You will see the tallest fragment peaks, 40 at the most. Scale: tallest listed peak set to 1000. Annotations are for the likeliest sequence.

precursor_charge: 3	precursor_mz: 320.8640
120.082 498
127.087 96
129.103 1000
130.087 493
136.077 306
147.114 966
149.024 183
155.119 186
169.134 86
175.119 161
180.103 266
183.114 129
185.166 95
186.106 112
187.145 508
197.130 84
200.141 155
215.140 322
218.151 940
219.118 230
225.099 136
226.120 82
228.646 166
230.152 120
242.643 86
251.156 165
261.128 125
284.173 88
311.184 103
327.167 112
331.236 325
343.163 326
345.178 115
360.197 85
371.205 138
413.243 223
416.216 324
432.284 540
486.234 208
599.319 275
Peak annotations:
y1: 147.114
y2: 218.151
y3: 331.236
y4: 432.284
b2: 230.152
b3: 345.178
b4: 416.216
y1-H2O: 129.103
y1-NH3: 130.087
y2-H2O: 200.141
b3-H2O: 327.167
Hits:
* TKDAITLAK (99%)
Calculated mass: 959.5651 Da; Precursor error: +5.2 ppm; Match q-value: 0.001; Precursor neutral mass: 959.570 Da

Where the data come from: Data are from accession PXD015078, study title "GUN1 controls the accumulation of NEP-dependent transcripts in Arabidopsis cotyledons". Sample source (organism): Arabidopsis thaliana. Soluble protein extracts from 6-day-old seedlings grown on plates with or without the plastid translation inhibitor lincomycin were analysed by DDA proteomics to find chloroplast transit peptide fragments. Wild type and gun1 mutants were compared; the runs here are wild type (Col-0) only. The digestion used trypsin. Run on Q Exactive.